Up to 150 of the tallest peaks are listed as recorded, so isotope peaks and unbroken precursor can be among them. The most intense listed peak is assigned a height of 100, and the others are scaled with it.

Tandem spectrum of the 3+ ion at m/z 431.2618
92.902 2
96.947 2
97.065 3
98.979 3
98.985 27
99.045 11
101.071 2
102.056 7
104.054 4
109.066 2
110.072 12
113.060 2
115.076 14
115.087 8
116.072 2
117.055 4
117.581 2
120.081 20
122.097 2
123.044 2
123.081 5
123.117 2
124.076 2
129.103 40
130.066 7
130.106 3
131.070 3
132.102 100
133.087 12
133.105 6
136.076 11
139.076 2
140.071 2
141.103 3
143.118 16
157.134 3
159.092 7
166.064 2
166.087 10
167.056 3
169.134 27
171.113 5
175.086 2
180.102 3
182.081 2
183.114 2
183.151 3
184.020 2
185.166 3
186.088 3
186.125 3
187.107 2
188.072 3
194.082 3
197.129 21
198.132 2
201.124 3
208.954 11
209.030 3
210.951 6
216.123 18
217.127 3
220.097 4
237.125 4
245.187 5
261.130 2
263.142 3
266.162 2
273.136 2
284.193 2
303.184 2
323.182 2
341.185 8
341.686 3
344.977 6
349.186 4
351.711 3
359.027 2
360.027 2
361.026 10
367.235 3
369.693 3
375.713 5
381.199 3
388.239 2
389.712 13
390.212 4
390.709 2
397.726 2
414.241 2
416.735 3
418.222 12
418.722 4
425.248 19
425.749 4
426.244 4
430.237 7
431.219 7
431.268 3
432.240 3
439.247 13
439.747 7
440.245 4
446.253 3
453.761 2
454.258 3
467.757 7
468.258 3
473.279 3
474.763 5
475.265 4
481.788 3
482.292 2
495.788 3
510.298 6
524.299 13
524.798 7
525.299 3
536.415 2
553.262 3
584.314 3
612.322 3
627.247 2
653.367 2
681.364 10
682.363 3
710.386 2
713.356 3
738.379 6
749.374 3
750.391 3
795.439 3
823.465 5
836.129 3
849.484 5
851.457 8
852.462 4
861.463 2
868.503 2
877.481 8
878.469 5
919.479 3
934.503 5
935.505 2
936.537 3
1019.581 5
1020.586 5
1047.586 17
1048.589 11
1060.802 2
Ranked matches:
- KHRAGMPVLGIL, 0.99
PTMs: none
Precursor error: +3.2 ppm
Precursor neutral mass: 1290.764 Da
Interpreted peaks: 104.054 imm M, 110.072 imm H, 132.102 y(1), 133.105 y(1) M+1, 245.187 y(2), 266.162 b(2), 341.185 b(6)(2+), 341.686 b(6)(2+) M+1, 367.235 int(PVLG), 381.199 b(7)-NH3(2+), 389.712 b(7)(2+), 390.212 b(7)(2+) M+1, 439.247 b(8)(2+), 439.747 b(8)(2+) M+1, 440.245 b(8)(2+) M+2, 495.788 b(9)(2+), 524.299 b(10)(2+), 524.798 b(10)(2+) M+1, 525.299 b(10)(2+) M+2, 653.367 a(6), 681.364 b(6), 682.363 b(6) M+1, 849.484 a(8), 877.481 b(8), 1047.586 b(10), 1048.589 b(10) M+1

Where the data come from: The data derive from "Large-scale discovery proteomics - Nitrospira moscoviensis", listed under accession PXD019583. The sample under study is from Nitrospira moscoviensis. Experimental condition: strain: M-1; genome: NZ_CP011801.1; material: cells; medium: NOB mineral salts medium with nitrite; setting: membrane bioreactor, steady state; extract: membrane protein fraction (DDM solubilised). Enzyme: chymotrypsin. MS used: Q Exactive.